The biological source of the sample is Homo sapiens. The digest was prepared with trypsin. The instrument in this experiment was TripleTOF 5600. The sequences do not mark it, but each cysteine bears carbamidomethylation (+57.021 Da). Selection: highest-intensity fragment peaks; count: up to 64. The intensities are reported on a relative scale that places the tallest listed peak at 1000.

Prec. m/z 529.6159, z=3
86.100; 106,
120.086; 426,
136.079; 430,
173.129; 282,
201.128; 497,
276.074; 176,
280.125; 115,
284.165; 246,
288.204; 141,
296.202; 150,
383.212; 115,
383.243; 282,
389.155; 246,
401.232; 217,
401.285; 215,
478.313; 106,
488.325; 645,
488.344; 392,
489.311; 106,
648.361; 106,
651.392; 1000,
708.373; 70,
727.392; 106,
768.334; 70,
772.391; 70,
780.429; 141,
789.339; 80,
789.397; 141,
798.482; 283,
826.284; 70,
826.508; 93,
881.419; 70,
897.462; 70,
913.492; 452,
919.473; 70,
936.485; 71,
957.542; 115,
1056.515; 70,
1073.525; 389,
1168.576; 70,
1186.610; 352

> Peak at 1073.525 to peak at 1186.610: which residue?
Between the peaks lies a gap of 113.085, matching leucine or isoleucine (L/I), for which the residue mass is 113.084.

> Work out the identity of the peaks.
imm(Y) 136.079
a2 173.129
b2 201.128
b3-18 284.165
y2 288.204
internal-ICD 389.155
y4 488.325
y5 651.392
b7 789.397
y7 913.492
y8 1073.525
y9 1186.610

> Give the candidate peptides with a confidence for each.
SITVICDFYSLIR, 99%